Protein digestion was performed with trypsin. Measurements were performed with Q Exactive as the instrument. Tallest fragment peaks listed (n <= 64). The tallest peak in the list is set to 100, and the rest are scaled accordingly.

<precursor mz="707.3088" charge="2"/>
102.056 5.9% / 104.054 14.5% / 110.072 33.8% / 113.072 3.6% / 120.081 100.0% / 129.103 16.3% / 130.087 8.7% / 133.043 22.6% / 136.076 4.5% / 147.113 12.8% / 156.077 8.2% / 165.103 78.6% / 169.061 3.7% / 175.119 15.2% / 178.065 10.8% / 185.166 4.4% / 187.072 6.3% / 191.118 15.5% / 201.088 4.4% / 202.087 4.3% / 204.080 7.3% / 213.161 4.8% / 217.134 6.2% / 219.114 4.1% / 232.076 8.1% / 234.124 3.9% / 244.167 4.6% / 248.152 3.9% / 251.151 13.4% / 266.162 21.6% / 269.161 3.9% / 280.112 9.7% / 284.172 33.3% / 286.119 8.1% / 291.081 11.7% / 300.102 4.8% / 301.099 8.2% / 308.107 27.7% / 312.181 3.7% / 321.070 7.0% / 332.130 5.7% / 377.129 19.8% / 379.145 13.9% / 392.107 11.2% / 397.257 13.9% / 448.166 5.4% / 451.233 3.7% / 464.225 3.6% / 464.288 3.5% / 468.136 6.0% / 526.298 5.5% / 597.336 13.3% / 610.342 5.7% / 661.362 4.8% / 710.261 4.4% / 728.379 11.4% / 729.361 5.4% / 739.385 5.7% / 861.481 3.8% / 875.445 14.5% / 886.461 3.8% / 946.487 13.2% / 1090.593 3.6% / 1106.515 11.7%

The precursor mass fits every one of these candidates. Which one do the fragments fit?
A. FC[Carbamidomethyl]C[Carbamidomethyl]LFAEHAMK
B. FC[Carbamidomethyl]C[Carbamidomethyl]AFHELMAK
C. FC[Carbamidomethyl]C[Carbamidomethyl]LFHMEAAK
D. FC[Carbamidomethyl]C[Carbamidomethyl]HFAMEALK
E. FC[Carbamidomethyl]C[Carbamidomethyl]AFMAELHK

The answer is FC[Carbamidomethyl]C[Carbamidomethyl]AFMAELHK, option E. Counting the matched b and y ions gives 5 for A, 7 for B, 5 for C, 5 for D and 11 for E.

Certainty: 0.99
Annotated peaks:
102.056 → immonium E
104.054 → immonium M
110.072 → immonium H
120.081 → immonium F
129.103 → y_1-H2O
130.087 → y_1-NH3
133.043 → immonium C(cam)
147.113 → y_1
191.118 → internal AF-CO
201.088 → internal AE
204.080 → internal C[Carbamidomethyl]A-CO
219.114 → internal AF
232.076 → internal C[Carbamidomethyl]A
251.151 → internal LH
266.162 → y_2-H2O
280.112 → a_2
284.172 → y_2
308.107 → b_2
321.070 → internal C[Carbamidomethyl]C[Carbamidomethyl]
332.130 → internal MAE
379.145 → internal C[Carbamidomethyl]AF
392.107 → internal C[Carbamidomethyl]C[Carbamidomethyl]A
397.257 → y_3
451.233 → internal AELH
468.136 → b_3
526.298 → y_4
597.336 → y_5
728.379 → y_6
875.445 → y_7
946.487 → y_8
1106.515 → y_9